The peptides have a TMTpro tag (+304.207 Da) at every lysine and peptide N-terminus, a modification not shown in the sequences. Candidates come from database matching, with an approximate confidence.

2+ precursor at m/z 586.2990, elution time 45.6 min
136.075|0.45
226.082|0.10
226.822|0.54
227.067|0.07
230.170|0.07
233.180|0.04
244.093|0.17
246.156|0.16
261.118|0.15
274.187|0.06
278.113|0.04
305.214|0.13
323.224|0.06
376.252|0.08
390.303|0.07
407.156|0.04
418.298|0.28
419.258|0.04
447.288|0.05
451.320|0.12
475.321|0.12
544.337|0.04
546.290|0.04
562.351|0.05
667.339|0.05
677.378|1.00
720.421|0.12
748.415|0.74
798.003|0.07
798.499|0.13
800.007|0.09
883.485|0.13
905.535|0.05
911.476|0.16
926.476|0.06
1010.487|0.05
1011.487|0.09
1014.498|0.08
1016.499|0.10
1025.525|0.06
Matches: {"IGSDAYNQ": "99%"}
Modifications: only the fixed ones; Theoretical neutral mass: 1170.5842 Da; Neutral mass: 1170.583 Da; Termini: one end was not made by the enzyme
Peak assignments:
136.075|0.45 = imm Y
226.082|0.10 = ?
226.822|0.54 = ?
227.067|0.07 = ?
230.170|0.07 = ?
233.180|0.04 = ?
244.093|0.17 = y2-NH3
246.156|0.16 = ?
261.118|0.15 = y2
274.187|0.06 = ?
278.113|0.04 = internal YN
305.214|0.13 = tag ion
323.224|0.06 = ?
376.252|0.08 = ?
390.303|0.07 = a1
407.156|0.04 = y3-NH3
418.298|0.28 = b1
419.258|0.04 = ?
447.288|0.05 = ?
451.320|0.12 = ?
475.321|0.12 = b2
544.337|0.04 = b3-H2O
546.290|0.04 = ?
562.351|0.05 = b3
667.339|0.05 = ?
677.378|1.00 = b4
720.421|0.12 = a5
748.415|0.74 = b5
798.003|0.07 = ?
798.499|0.13 = ?
800.007|0.09 = ?
883.485|0.13 = a6
905.535|0.05 = ?
911.476|0.16 = b6
926.476|0.06 = ?
1010.487|0.05 = ?
1011.487|0.09 = ?
1014.498|0.08 = ?
1016.499|0.10 = ?
1025.525|0.06 = b7

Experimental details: Proteolysis: trypsin. The instrument used was Orbitrap Fusion Lumos.